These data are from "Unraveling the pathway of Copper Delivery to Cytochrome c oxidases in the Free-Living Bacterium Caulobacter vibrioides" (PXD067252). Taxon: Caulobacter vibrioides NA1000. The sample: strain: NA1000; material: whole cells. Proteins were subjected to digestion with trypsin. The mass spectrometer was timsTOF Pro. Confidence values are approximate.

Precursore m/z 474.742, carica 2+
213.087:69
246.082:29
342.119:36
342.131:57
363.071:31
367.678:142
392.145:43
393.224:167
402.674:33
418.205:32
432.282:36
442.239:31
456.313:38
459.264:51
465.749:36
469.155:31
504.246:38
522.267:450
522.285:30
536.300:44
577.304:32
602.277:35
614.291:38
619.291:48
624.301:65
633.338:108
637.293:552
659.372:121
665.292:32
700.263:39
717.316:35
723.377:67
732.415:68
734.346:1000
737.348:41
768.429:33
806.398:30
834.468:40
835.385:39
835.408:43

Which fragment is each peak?
| m/z | ion |
|---|---|
| 213.087 | internal PD |
| 342.131 | internal PDE |
| 367.678 | y6^2 |
| 392.145 | internal DEF |
| 393.224 | y3 |
| 418.205 | y7^2 |
| 522.267 | y4 |
| 637.293 | y5 |
| 717.316 | y6-NH3 |
| 734.346 | y6 |

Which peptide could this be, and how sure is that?
LTPDEFAR (confident, 99%)

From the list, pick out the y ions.
y3, y4, y5, y6 and y7.

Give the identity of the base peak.
The peak at m/z 734.346 is assigned to y6, which represents the last 6 residues (PDEFAR), charge 1+.

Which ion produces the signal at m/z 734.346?
m/z 734.346 represents y6, namely the last 6 residues (PDEFAR), charge 1+.